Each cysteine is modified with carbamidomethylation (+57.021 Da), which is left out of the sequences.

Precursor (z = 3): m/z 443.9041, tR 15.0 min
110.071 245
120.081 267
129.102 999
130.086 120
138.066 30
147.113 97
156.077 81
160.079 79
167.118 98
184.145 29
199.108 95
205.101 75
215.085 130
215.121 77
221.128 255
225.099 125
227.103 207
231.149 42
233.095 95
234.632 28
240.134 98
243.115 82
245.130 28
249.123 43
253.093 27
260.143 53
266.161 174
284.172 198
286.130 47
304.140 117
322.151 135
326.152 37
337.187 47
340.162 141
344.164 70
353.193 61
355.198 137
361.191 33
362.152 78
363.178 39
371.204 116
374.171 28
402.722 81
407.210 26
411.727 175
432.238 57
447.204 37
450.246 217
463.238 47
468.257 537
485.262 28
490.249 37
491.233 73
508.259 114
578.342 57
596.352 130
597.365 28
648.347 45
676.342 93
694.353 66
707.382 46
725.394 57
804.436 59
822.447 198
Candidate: KMTFPEKPSHK [0.99]
Calculated mass: 1328.6911 Da
Bond coverage: 9 of 10
Marked peaks: 129.102 = y(1)-H2O; 468.257 = y(4); 120.081 = Imm-F; 221.128 = TF-CO internal; 110.071 = Imm-H; 450.246 = y(4)-H2O; 227.103 = PE internal; 822.447 = y(7); 284.172 = y(2); 411.727 = y(7)++; 266.161 = y(2)-H2O; 355.198 = PEK internal; 322.151 = PSH internal; 215.085 = MT-H2O internal; 596.352 = y(5); 225.099 = SH internal; 130.086 = y(1)-NH3; 304.140 = PSH-H2O internal; 371.204 = y(3); 508.259 = b(4); 147.113 = y(1); 199.108 = PE-CO internal; 233.095 = MT internal; 676.342 = PEKPSH internal; 243.115 = b(2)-NH3; 402.722 = y(7)-H2O++; 205.101 = MT-CO internal; 491.233 = b(4)-NH3; 344.164 = b(3)-NH3; 353.193 = y(3)-H2O; 804.436 = y(7)-H2O; 578.342 = y(5)-H2O; 725.394 = y(6); 260.143 = b(2); 337.187 = PEK-H2O internal; 707.382 = y(6)-H2O; 249.123 = TF internal; 490.249 = b(4)-H2O; 361.191 = b(3); 245.130 = FP internal; 234.632 = y(4)++; 374.171 = FPE internal; 485.262 = y(8)++

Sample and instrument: Conditions of this sample: run type: standard. The fragments were produced by HCD. These are synthetic peptides, not a digest.